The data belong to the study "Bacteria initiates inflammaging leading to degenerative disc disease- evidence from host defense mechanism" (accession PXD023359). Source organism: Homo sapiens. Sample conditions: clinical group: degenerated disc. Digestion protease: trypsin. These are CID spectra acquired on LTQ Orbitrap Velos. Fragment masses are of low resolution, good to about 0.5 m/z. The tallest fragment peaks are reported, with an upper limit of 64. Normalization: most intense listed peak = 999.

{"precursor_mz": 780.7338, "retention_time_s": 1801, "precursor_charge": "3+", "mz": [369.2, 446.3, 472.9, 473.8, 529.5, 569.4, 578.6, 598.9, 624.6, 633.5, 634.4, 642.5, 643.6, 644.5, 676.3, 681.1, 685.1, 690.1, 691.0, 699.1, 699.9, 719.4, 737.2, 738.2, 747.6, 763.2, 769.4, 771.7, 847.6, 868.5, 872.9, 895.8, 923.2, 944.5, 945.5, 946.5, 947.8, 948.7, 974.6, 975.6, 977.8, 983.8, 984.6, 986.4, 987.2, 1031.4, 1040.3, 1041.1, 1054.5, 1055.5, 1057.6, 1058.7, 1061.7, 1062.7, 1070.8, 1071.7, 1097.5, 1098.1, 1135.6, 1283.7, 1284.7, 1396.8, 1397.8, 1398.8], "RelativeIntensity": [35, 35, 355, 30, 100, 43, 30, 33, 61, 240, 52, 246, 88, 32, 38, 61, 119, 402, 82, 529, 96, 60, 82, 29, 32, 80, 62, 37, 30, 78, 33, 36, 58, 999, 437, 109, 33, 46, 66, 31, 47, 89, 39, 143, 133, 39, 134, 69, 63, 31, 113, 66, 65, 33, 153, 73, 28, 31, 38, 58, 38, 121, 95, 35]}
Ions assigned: 446.3: y4; 472.9: y8++; 529.5: y9++; 578.6: b10++; 633.5: b11-H2O++; 642.5: b11++; 690.1: b12-H2O++; 699.1: b12++; 719.4: y6; 737.2: y12++; 747.6: b13++; 769.4: b7; 847.6: y7; 868.5: b8; 944.5: y8; 945.5: y8 13C; 983.8: b17++; 1040.3: b18++; 1054.5: b9; 1055.5: b9 13C; 1057.6: y9; 1058.7: y9 13C; 1070.8: y18++; 1283.7: b11; 1284.7: b11 13C; 1396.8: b12; 1397.8: b12 13C
Top hit: SITC[Carbamidomethyl]IHGVWTQLPQC[Propionamide]VAIDK
P(correct): 0.70
Other candidates: n/a
Neutral mass: 2339.180 Da